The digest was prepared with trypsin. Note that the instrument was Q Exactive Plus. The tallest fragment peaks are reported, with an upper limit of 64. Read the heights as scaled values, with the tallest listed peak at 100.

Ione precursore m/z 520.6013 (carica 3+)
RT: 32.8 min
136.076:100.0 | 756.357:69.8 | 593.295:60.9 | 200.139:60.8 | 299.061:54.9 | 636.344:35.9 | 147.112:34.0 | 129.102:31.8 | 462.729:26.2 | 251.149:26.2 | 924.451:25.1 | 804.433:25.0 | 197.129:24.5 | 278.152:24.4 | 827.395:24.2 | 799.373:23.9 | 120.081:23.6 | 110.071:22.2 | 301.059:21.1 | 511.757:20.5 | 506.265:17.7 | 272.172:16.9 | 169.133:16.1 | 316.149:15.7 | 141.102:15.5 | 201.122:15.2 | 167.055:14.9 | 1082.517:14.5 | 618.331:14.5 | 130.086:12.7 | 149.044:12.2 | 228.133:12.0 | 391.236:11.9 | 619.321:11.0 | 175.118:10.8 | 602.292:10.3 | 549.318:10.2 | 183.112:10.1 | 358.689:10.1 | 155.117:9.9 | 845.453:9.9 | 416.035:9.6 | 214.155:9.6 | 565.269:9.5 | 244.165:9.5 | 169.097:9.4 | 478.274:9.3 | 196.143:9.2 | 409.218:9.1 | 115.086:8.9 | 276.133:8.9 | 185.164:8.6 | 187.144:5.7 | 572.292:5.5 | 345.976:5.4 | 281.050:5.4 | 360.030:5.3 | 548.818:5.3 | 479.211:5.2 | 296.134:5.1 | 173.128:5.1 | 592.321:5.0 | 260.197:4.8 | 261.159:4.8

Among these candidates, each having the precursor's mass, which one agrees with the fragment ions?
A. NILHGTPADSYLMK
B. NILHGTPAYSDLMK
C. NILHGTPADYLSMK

Option: B; peptide: NILHGTPAYSDLMK.

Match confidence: 99%
Identified fragments: 110.071 H immonium, 129.102 y1-H2O, 130.086 y1-NH3, 136.076 Y immonium, 141.102 internal PA-CO, 147.112 y1, 169.097 internal PA, 200.139 a2, 228.133 b2, 251.149 internal LH, 278.152 y2, 296.134 internal HGT, 316.149 internal SDL, 358.689 b7-NH3(2+), 391.236 y3, 409.218 internal LHGT, 462.729 y8(2+), 478.274 b4, 479.211 internal YSDL, 506.265 y4, 593.295 y5, 618.331 b6-H2O, 619.321 b6-NH3, 636.344 b6, 756.357 y6, 804.433 b8, 827.395 y7, 924.451 y8, 1082.517 y10